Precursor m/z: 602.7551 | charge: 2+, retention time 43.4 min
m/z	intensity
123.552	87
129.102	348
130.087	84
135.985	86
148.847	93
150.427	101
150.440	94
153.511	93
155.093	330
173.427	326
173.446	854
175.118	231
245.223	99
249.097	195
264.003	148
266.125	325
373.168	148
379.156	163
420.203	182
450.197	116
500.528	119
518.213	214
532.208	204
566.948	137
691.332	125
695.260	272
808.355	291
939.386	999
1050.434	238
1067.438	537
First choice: HQMLC(+57.02)DMNR (prob. 99%)
Modified residues: carbamidomethylation on C5; Elemental formula: C46H77N17O15S3; Error: +0.8 ppm; Share of listed intensity explained: 44%; Backbone bonds with an ion: 6 of 8; From protein: Nicolin-1 (Nicn1, Q9CQM0); Location: 102-110; Neutral mass: 1203.496 Da; Order not shown by the fragments: C5-D6, M7-N8
Fragment annotation: 175.118 = y1, 249.097 = b2-NH3, 266.125 = b2, 379.156 = b3-H2O, 420.203 = y3, 695.260 = y5, 808.355 = y6, 939.386 = y7, 1067.438 = y8

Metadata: Material from Mus musculus was analysed. The sample was digested using trypsin. Fragmentation mode: HCD.